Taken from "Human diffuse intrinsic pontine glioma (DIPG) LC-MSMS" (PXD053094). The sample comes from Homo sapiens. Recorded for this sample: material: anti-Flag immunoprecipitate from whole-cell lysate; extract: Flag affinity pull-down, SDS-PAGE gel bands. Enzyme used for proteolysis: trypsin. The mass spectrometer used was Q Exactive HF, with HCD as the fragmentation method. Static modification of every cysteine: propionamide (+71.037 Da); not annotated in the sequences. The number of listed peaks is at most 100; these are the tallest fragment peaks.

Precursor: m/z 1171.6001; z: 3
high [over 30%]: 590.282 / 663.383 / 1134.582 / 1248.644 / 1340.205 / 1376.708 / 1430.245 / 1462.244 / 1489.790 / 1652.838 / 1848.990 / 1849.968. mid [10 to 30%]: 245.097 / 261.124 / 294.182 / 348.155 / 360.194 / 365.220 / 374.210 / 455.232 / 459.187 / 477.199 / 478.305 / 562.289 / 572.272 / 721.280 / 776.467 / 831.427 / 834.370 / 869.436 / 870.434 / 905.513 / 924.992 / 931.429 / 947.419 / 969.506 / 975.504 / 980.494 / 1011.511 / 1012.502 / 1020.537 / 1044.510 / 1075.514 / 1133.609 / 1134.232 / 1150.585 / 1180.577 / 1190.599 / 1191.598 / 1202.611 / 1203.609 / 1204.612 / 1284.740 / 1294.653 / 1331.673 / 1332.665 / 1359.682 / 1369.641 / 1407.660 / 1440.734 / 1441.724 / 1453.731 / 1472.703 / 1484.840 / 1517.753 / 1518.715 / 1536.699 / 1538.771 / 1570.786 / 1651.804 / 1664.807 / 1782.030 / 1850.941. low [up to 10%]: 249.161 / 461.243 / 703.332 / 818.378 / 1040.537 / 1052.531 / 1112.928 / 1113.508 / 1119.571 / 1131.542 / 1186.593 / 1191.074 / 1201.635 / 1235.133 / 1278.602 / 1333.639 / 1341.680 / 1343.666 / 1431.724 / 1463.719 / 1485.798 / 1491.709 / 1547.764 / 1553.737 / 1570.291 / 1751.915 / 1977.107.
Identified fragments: y2 +FK 294.182, y3 +A 365.220, y4 +L 478.305, y6 +GQ 663.383, y7 +I 776.467, y8 +E 905.513, y9 +D 1020.537, y10 +L 1133.609, y11 +D 1248.644, y12 +Q 1376.708, y13 +I 1489.790, y14 +Y 1652.838, y15 +V 1751.915, y16 +P 1848.990, y16++ 924.992, y17 +K 1977.107, y20++ +FEE 1191.598, y21++ +S 1235.133, y23++ +PL 1340.205, y25++ +PM(ox) 1462.244, y27++ +SE 1570.291, y28++ +Y 1651.804, b3 +IPY 374.210, b4 +S 461.243, b5 +E 590.282, b7 +PM(ox) 834.370, b8 +P 931.429, b9 +L 1044.510, b10 +S 1131.542, b11 +F 1278.602, b12 +E 1407.660, b13 +E 1536.699, b14 +K 1664.807, b17++ +PVY 1012.502, y12-NH3 1359.682, y23-NH3++ 1331.673, y25-CH4SO++ 1430.245, y25-NH3++ 1453.731, y26-H2O++ 1517.753, b5-H2O 572.272, b10-H2O 1113.508, b13-CH4SO 1472.703, a5 562.289, int(PM(ox)) 245.097, int(PY) 261.124, int(PYS) 348.155, int(PVY) 360.194, int(PM(ox)PL) 455.232, int(PYSE) 477.199, int(PLSFEE) 703.332, y27++ isotope 1570.786
Peptide call: IPYSEPM(ox)PLSFEEKPVYIQDLDEIGQLAFK 0.98
Modifications: oxidation on M7
Bonds covered: 25 of 29
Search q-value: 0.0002
Protein match: Activating signal cointegrator 1 complex subunit 3 (ASCC3, Q8N3C0)
Residues whose order the peaks leave open: I1-P2, P6-M7, G25-Q26, F29-K30